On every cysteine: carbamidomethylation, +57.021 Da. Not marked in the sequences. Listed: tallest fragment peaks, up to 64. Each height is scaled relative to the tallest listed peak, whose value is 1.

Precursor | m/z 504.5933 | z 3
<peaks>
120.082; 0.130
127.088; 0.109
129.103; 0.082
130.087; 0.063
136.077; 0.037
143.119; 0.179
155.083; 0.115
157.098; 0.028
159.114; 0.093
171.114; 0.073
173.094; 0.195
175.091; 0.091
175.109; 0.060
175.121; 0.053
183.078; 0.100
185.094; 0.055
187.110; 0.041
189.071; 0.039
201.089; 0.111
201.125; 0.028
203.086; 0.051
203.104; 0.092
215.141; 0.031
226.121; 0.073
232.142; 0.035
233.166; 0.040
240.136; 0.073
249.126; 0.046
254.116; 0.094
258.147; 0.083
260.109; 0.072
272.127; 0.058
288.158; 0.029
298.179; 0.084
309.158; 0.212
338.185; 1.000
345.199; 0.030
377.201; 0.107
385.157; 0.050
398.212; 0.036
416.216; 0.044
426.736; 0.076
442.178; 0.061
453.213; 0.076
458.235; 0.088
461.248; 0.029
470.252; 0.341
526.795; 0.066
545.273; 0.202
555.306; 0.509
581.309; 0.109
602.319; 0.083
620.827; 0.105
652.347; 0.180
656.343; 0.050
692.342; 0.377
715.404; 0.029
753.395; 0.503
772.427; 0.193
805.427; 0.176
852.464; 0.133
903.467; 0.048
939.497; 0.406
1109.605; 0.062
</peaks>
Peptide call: EAAMGISVTAKDYR
ID confidence: 0.99
Modifications: none; Molecular formula: C64H106N18O22S; Precursor mass error: +8.6 ppm; Share of listed intensity explained: 68%; Cleavages seen: 12 of 13; Source protein: Kelch domain-containing protein 8A (KLHDC8A, Q8IYD2)
Matched peaks:
<peaks>
120.082; 0.130 ?
127.088; 0.109 ?
129.103; 0.082 ?
130.087; 0.063 ?
136.077; 0.037 immonium Y
143.119; 0.179 int GI-CO
155.083; 0.115 ?
157.098; 0.028 ?
159.114; 0.093 int SV-CO
171.114; 0.073 int GI
173.094; 0.195 a2+
175.091; 0.091 int AM-CO
175.109; 0.060 ?
175.121; 0.053 y1+
183.078; 0.100 b2-H2O+
185.094; 0.055 ?
187.110; 0.041 int SV
189.071; 0.039 int MG
201.089; 0.111 b2+
201.125; 0.028 int IS
203.086; 0.051 int AM
203.104; 0.092 ?
215.141; 0.031 ?
226.121; 0.073 ?
232.142; 0.035 ?
233.166; 0.040 ?
240.136; 0.073 int GIS-H2O
249.126; 0.046 ?
254.116; 0.094 b3-H2O+
258.147; 0.083 int GIS
260.109; 0.072 int AMG
272.127; 0.058 b3+
288.158; 0.029 int SVT
298.179; 0.084 ?
309.158; 0.212 ?
338.185; 1.000 y2+
345.199; 0.030 ?
377.201; 0.107 y6++
385.157; 0.050 b4-H2O+
398.212; 0.036 ?
416.216; 0.044 int TAKD
426.736; 0.076 y7++
442.178; 0.061 b5-H2O+
453.213; 0.076 y3+
458.235; 0.088 ?
461.248; 0.029 y8-H2O++
470.252; 0.341 y8++
526.795; 0.066 y9++
545.273; 0.202 ?
555.306; 0.509 y10++
581.309; 0.109 y4+
602.319; 0.083 ?
620.827; 0.105 y11++
652.347; 0.180 y5+
656.343; 0.050 y12++
692.342; 0.377 ?
715.404; 0.029 ?
753.395; 0.503 y6+
772.427; 0.193 ?
805.427; 0.176 ?
852.464; 0.133 y7+
903.467; 0.048 ?
939.497; 0.406 y8+
1109.605; 0.062 y10+
</peaks>

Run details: This one is from Homo sapiens. Protease: trypsin. Frag. method: HCD.